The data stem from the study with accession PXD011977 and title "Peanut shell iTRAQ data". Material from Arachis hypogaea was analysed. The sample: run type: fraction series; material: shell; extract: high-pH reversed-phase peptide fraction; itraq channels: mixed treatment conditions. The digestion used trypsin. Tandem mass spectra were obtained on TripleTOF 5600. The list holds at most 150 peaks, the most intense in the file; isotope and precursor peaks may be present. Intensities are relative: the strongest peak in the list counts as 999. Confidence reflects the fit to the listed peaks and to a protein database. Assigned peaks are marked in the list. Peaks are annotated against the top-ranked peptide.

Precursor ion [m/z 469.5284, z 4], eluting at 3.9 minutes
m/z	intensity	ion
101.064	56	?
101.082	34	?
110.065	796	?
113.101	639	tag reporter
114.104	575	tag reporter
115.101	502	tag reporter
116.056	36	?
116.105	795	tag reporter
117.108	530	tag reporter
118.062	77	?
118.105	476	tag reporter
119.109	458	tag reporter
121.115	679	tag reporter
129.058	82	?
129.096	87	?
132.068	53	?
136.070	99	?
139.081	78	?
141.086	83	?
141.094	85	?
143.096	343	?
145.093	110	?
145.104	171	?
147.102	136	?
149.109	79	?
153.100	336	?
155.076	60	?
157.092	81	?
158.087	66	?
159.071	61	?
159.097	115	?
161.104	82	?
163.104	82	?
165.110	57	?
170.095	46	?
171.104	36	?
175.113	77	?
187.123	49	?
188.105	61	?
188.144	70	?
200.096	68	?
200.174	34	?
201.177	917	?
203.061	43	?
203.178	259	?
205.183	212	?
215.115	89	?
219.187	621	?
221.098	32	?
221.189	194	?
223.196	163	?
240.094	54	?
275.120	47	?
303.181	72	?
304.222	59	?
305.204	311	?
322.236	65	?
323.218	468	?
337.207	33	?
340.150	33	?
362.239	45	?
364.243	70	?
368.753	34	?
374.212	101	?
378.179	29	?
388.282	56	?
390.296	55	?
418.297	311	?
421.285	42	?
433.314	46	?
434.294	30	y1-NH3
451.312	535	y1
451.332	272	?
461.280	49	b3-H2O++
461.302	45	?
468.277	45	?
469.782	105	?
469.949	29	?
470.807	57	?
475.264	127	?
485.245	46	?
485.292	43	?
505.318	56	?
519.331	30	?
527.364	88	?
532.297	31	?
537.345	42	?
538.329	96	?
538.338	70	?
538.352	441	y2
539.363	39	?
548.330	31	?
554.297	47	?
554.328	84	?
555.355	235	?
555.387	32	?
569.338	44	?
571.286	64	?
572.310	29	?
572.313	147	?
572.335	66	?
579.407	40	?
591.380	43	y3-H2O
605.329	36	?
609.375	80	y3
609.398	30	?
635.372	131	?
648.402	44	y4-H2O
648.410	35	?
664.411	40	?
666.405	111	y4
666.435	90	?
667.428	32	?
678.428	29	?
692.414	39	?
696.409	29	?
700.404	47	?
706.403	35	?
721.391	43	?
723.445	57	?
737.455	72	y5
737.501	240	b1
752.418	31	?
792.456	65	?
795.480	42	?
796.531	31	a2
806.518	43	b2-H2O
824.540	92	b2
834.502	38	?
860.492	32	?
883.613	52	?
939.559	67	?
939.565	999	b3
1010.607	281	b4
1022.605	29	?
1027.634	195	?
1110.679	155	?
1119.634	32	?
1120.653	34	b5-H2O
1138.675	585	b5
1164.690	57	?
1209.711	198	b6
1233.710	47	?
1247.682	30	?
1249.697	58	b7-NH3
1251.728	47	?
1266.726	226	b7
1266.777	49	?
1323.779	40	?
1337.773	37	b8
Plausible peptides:
1) [iTRAQ8plex]-K[iTRAQ8plex]SDAQAGASK[iTRAQ8plex], 0.99
Modifications: an iTRAQ 8-plex tag on the N-terminus, an iTRAQ 8-plex tag on K1 and an iTRAQ 8-plex tag on K10
Matched intensity: 43%
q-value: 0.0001
From protein: C2H2-type domain-containing protein (Ahy_B08g093969, A0A444Y7G0)
Species: Arachis hypogaea
Observed mass: 1874.084 Da
Order not fixed by the main ion series: none